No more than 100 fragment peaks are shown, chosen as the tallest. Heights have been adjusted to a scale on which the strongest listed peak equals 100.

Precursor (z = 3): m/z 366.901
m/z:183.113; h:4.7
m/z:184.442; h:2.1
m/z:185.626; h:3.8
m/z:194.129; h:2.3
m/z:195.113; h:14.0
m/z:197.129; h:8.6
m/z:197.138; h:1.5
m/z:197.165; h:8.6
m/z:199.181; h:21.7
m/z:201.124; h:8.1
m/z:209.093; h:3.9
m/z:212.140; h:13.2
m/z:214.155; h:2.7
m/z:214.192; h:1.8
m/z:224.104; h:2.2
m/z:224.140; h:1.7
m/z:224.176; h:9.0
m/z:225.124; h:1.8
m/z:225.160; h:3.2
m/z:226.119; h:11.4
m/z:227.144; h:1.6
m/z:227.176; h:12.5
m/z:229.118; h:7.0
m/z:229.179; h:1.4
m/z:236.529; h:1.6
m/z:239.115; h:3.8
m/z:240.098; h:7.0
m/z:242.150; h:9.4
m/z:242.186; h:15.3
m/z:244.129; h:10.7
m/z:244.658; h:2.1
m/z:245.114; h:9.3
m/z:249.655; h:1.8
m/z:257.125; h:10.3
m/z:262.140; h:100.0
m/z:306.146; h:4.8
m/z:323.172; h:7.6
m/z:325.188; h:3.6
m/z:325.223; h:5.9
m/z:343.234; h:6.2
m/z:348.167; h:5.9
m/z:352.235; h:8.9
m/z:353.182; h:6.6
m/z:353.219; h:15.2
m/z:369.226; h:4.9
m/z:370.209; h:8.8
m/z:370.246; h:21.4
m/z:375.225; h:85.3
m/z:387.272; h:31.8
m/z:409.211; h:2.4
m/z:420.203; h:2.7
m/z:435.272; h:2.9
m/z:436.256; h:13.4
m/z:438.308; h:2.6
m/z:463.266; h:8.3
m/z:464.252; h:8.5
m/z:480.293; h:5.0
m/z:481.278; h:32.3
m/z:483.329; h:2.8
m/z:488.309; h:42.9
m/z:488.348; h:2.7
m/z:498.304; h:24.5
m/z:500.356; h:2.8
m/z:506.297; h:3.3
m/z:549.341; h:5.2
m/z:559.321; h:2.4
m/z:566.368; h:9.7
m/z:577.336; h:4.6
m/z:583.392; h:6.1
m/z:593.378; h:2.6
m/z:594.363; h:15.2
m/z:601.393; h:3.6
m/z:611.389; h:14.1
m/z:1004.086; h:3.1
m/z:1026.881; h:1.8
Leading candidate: KLQQLILDK 99%
Molecular formula: C50H91N13O14
Calculated mass: 1097.6808 Da
Matched intensity: 67%
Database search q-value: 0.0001
Source protein: ARF guanine-nucleotide exchange factor 2 (GEA2, P39993)
Residues: 1400-1408
Species: Saccharomyces cerevisiae
Annotated peaks: 262.140 y2, 375.225 y3, 488.309 y4, 244.658 y4++, 601.393 y5, 242.186 b2, 370.246 b3, 185.626 b3++, 498.304 b4, 249.655 b4++, 611.389 b5, 244.129 y2-H2O, 245.114 y2-NH3, 224.176 b2-H2O, 225.160 b2-NH3, 352.235 b3-H2O, 353.219 b3-NH3, 480.293 b4-H2O, 481.278 b4-NH3, 593.378 b5-H2O, 594.363 b5-NH3, 214.192 a2, 583.392 a5, 199.181 internal-LI-CO, 201.124 internal-LD-CO, 214.155 internal-LQ-CO, 227.176 internal-LI, 229.118 internal-LD, 242.150 internal-LQ, 257.125 internal-QQ, 370.209 internal-LQQ

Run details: The analysed material came from Saccharomyces cerevisiae. Strep-Tactin affinity pull-down eluates reduced (TCEP), alkylated (IAA), S-trap tryptic digestion, OASIS desalting; nano-LC C18 (50 cm) 90 min gradient, data-dependent HCD on Orbitrap Fusion Lumos. The sample: material: affinity pull-down eluate. Protease: trypsin. Run on Orbitrap Fusion Lumos. Note that fragments of known charge are reported as if singly charged.